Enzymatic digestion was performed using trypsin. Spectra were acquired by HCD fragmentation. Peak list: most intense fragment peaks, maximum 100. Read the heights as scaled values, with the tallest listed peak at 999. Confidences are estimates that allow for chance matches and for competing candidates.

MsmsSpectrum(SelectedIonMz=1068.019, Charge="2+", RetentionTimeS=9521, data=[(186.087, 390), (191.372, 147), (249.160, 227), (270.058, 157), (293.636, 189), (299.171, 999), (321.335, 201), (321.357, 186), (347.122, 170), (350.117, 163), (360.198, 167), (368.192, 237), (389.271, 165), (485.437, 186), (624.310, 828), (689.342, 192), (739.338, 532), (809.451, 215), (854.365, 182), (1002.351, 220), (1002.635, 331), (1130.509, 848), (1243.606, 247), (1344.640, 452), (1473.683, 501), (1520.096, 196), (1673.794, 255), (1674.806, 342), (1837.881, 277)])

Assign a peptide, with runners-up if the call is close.
1. NALYSLETIYIDDYTGQR | high, 99%

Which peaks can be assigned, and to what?
b2 = 186.087; b3 = 299.171; y3 = 360.198; y5 = 624.310; y6 = 739.338; y7 = 854.365; y9 = 1130.509; y10 = 1243.606; y11 = 1344.640; y12 = 1473.683; y14 = 1673.794; b14 = 1674.806